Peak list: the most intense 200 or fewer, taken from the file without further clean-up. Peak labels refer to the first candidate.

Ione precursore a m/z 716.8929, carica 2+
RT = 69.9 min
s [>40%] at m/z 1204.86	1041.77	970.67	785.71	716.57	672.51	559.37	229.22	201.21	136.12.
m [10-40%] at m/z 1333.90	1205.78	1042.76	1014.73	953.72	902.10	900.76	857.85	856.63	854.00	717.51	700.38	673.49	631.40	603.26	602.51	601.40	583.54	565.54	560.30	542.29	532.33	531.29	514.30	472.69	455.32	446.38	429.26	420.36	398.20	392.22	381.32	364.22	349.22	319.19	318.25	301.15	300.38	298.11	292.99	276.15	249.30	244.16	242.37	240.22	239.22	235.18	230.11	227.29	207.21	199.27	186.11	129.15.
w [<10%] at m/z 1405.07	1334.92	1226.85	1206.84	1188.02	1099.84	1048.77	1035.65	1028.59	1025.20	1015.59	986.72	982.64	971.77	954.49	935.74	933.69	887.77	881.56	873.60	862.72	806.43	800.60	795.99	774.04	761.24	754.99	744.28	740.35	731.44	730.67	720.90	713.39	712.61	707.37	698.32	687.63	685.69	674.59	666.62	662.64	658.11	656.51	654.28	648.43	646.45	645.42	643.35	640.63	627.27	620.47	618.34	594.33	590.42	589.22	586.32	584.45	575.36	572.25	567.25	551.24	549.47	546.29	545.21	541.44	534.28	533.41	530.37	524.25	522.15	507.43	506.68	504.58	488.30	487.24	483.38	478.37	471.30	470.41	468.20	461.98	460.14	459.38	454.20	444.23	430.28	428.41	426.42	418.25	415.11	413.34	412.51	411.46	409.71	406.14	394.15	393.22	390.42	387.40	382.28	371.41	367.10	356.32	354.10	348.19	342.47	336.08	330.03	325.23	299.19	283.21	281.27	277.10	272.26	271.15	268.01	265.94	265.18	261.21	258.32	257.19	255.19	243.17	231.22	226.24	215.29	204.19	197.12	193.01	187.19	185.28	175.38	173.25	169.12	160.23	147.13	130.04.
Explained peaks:
| m/z | ion |
|---|---|
| 147.13 | y(1) +K |
| 261.21 | y(2) +N |
| 318.25 | y(3) +G |
| 446.38 | y(4) +Q |
| 559.37 | y(5) +L |
| 672.51 | y(6) +L |
| 785.71 | y(7) +L |
| 856.63 | y(8) +A |
| 970.67 | y(9) +N |
| 1041.77 | y(10) +A |
| 1204.86 | y(11) +Y |
| 1333.90 | y(12) +E |
| 229.22 | b(2) +VE |
| 392.22 | b(3) +Y |
| 648.43 | b(6) +ANA |
| 129.15 | y(1)-H2O |
| 541.44 | y(5)-H2O |
| 631.40 | b(6)-NH3 |
| 201.21 | a(2) |
| 364.22 | a(3) |
| 136.12 | Y immonium |
| 393.22 | b(3) isotope |
| 673.49 | y(6) isotope |
| 971.77 | y(9) isotope |
| 1042.76 | y(10) isotope |
| 1205.78 | y(11) isotope |
| 1334.92 | y(12) isotope |
Putative peptide: VEYANALLLQGNK
Certainty: 99%
Mods: none; Chemical formula: C64H105N17O20; Explained intensity: 34%; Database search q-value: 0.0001; Neutral mass: 1431.771 Da

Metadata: Protein cleavage by trypsin. Fragmentation technique: HCD. Fragments were measured at unit resolution, so match them within 0.5 m/z.